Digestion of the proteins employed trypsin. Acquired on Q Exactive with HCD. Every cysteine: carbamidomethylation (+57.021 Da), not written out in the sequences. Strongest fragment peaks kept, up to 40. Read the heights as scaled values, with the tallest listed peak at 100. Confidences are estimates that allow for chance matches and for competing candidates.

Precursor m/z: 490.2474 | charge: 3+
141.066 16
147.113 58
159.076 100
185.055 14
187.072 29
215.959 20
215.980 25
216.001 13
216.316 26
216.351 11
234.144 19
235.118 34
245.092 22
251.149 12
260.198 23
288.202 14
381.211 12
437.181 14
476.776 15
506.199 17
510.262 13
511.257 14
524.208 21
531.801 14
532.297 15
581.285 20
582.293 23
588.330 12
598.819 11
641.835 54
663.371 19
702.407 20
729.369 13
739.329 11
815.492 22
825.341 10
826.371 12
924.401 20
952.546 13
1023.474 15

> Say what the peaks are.
147.113  y1 +K
260.198  y2 +L
702.407  y6
815.492  y7 +I
952.546  y8 +H
476.776  y8++
641.835  y11++ +SDQ
187.072  b2 +DA
506.199  b9++
531.801  y9-H2O++
532.297  y9-NH3++
159.076  a2
251.149  internal HI

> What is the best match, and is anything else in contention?
1. DASDQHIEDVVLK: near certain

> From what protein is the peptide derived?
Collagen alpha-2(IX) chain (COL9A2, C0HLN2), residues 518 to 530.